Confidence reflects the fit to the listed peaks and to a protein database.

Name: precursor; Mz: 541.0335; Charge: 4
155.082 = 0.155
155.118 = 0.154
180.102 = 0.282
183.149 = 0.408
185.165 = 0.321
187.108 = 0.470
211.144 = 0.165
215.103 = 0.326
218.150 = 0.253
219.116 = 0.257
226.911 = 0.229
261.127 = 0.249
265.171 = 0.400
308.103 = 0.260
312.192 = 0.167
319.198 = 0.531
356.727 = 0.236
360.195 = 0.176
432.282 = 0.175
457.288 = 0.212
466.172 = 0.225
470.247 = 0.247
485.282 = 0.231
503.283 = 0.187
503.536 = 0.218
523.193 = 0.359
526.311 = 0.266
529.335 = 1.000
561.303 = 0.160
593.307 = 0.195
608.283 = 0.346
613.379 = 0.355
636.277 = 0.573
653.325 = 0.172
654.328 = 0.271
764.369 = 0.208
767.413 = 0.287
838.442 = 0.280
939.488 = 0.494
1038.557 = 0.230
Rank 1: C[+47.9847]RSAGIKVIM[+15.9949]VTGDHPITAK, probability 85%
Modified residues: trioxidation on C1 and oxidation on M10 | Chemical formula: C90H157N27O30S2 | Precursor error: +0.8 ppm | Cleavages seen: 13 of 19 | From protein: Sodium/potassium-transporting ATPase subunit alpha (A4LAB2) | Residues: 611-630 | Measured neutral mass: 2160.105 Da | Order not fixed by the main ion series: S3-A4, V8-M10, G13-H15, A19-K20
Fragment assignments:
155.082 = 0.155 [?]
155.118 = 0.154 [?]
180.102 = 0.282 [?]
183.149 = 0.408 [int(PI-CO)]
185.165 = 0.321 [?]
187.108 = 0.470 [?]
211.144 = 0.165 [int(PI)]
215.103 = 0.326 [?]
218.150 = 0.253 [y2]
219.116 = 0.257 [?]
226.911 = 0.229 [?]
261.127 = 0.249 [int(IM[+15.9949])]
265.171 = 0.400 [y5(2+)]
308.103 = 0.260 [b2]
312.192 = 0.167 [int(PIT)]
319.198 = 0.531 [y3]
356.727 = 0.236 [?]
360.195 = 0.176 [int(VIM[+15.9949])]
432.282 = 0.175 [y4]
457.288 = 0.212 [?]
466.172 = 0.225 [b4]
470.247 = 0.247 [y9(2+)]
485.282 = 0.231 [?]
503.283 = 0.187 [y19(4+)]
503.536 = 0.218 [y19(4+)+i]
523.193 = 0.359 [b5]
526.311 = 0.266 [?]
529.335 = 1.000 [y5]
561.303 = 0.160 [?]
593.307 = 0.195 [?]
608.283 = 0.346 [a6]
613.379 = 0.355 [?]
636.277 = 0.573 [b6]
653.325 = 0.172 [?]
654.328 = 0.271 [?]
764.369 = 0.208 [b7]
767.413 = 0.287 [?]
838.442 = 0.280 [y8]
939.488 = 0.494 [y9]
1038.557 = 0.230 [y10]

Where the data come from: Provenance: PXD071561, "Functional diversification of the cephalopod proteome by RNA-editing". The biological source of the sample is Doryteuthis pealeii. Multi-protease digestion; acetyl-lysine, ADP-ribosylation remnant (snake venom phosphodiesterase) and ubiquitin remnant enrichments with matching abundance runs; LC-MS/MS on an Orbitrap Exploris 480. Proteins were cut into peptides with trypsin. These are HCD spectra acquired on Orbitrap Exploris 480.